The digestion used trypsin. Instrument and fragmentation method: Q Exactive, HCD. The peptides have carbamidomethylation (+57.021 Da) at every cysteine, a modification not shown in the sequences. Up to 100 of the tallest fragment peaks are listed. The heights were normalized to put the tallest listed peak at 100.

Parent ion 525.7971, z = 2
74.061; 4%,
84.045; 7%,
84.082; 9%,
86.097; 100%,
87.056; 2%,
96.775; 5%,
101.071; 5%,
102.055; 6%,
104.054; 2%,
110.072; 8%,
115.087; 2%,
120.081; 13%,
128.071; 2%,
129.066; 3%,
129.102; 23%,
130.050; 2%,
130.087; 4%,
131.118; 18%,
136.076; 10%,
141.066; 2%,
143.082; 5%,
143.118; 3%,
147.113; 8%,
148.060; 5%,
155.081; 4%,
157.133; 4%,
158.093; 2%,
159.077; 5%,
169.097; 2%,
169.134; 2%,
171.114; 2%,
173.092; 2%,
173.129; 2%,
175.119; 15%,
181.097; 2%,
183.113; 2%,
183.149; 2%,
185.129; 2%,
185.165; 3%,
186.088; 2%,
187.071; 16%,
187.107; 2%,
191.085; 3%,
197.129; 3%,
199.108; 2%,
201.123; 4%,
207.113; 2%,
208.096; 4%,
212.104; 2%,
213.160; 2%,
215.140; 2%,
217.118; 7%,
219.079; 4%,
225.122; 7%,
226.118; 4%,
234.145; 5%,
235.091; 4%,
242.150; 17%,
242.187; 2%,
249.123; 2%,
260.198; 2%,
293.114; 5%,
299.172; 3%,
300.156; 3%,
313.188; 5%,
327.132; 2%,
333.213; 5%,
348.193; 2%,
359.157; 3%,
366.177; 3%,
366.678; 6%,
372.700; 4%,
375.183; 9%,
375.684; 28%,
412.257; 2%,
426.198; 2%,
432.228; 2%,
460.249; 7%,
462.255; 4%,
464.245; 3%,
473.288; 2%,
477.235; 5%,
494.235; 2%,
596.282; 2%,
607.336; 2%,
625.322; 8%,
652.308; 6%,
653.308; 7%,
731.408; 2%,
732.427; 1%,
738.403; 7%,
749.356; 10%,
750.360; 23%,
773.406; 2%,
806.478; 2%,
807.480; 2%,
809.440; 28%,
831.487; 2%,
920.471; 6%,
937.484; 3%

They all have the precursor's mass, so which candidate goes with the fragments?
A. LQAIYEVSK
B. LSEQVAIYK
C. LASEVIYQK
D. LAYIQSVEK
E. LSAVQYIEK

LQAIYEVSK (A). Counting the matched b and y ions gives 9 for A, 3 for B, 3 for C, 5 for D and 3 for E.

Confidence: 99%
What each peak is:
86.097 → imm. L/I
809.440 → y7
129.102 → y1-18
242.150 → b2
136.076 → imm. Y
84.082 → imm. K-17
625.322 → y5
147.113 → y1
217.118 → y2-17
738.403 → y6
460.249 → y8-18^2
84.045 → imm. E-18
225.122 → b2-17
920.471 → y8-17
102.055 → imm. E
234.145 → y2
101.071 → imm. Q
313.188 → b3
333.213 → y3
477.235 → internal AIYE
130.087 → y1-17
462.255 → y4
348.193 → internal AIY